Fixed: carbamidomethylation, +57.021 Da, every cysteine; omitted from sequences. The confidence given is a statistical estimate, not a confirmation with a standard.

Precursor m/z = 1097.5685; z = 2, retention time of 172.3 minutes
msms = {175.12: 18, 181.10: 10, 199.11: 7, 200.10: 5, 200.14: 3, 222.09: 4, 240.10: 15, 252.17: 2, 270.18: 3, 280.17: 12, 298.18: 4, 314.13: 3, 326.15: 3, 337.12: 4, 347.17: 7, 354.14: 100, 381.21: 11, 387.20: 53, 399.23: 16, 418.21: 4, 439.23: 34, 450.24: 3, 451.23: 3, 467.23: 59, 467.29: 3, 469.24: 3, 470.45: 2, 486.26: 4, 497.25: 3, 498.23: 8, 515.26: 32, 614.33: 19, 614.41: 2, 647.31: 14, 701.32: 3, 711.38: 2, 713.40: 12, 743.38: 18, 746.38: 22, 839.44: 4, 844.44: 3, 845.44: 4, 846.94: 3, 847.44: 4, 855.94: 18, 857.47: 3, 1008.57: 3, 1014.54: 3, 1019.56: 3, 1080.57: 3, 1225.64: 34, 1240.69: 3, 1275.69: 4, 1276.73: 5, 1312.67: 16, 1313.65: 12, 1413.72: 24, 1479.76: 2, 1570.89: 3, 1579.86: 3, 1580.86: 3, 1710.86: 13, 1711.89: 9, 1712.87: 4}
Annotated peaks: y1 = 175.12, y3 = 387.20, y4 = 515.26, y5 = 614.33, y6 = 713.40, y7 = 844.44, y11 = 1225.64, y12 = 1312.67, y13 = 1413.72, y16^2+ = 855.94, y4-H2O = 497.25, y4-NH3 = 498.23, y16-H2O^2+ = 846.94, y16-NH3^2+ = 847.44, b2-NH3 = 240.10, b3-NH3 = 354.14, b4-NH3 = 467.23, internal PT-H2O = 181.10, internal PT = 199.11, internal PTV-H2O = 280.17, internal PTV = 298.18, internal PTVT = 399.23, internal PTVTS = 486.26
Proposed sequence: QQNLPTVTSPGNLMVVQPDR, probability 99%
Modifications: none; Formula: C93H156N28O31S; Mass error: +0.6 ppm; Matched intensity: 66%; Cleavages seen: 10 of 19; Precursor neutral mass: 2193.122 Da

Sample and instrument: The sample analysed here came from Homo sapiens. Experimental condition: method: Q Exactive, LC-MS/MS. The digesting enzyme was trypsin. Fragmentation = HCD.